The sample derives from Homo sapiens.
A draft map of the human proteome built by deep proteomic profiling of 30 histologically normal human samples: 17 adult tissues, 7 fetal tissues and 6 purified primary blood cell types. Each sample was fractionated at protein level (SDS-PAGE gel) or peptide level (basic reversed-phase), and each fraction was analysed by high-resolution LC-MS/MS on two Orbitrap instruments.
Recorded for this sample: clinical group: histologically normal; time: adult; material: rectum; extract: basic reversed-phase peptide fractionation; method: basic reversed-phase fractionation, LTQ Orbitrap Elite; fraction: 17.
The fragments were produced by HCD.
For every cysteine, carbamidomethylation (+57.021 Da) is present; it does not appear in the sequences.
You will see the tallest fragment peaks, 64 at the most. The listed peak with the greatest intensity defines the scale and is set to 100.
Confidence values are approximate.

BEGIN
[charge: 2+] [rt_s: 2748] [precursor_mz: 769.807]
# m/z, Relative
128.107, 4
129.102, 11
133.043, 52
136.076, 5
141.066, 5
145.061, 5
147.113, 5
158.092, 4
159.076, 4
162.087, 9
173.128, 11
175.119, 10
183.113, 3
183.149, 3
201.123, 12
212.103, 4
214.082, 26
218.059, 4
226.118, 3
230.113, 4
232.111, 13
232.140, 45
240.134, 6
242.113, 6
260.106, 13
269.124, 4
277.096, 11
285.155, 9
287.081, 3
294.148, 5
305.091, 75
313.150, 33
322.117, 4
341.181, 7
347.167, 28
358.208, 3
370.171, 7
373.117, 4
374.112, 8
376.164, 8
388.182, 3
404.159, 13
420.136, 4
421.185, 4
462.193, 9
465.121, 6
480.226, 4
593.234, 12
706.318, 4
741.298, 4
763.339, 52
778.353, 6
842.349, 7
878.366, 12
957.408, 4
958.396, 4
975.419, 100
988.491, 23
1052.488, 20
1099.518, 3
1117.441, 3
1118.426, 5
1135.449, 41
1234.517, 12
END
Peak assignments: [(175.119, "y1 +R"), (232.140, "y2 +G"), (347.167, "y3 +D"), (462.193, "y4 +D"), (593.234, "y5 +M"), (706.318, "y6 +L"), (763.339, "y7 +G"), (878.366, "y8 +D"), (975.419, "y9 +P"), (1135.449, "y10 +C"), (1234.517, "y11 +V"), (145.061, "b2 +SG"), (305.091, "b3 +C"), (404.159, "b4 +V"), (158.092, "y1-17"), (957.408, "y9-18"), (958.396, "y9-17"), (1117.441, "y10-18"), (1118.426, "y10-17"), (287.081, "b3-18"), (277.096, "a3"), (376.164, "a4"), (218.059, "int GC"), (232.111, "int CV-28"), (260.106, "int CV"), (373.117, "int CPD"), (420.136, "int CVC"), (133.043, "C(cam) immonium")]
Sequences that fit:
1. SGCVCPDGLMDDGR: 99%
Chemical formula: C58H95N19O24S3; Monoisotopic mass: 1537.5959 Da; Bonds covered: 12 of 13; Source protein: Mucin-2 (MUC2, Q02817); Location: 798-811; Protein's organism: Homo sapiens; Observed mass: 1537.599 Da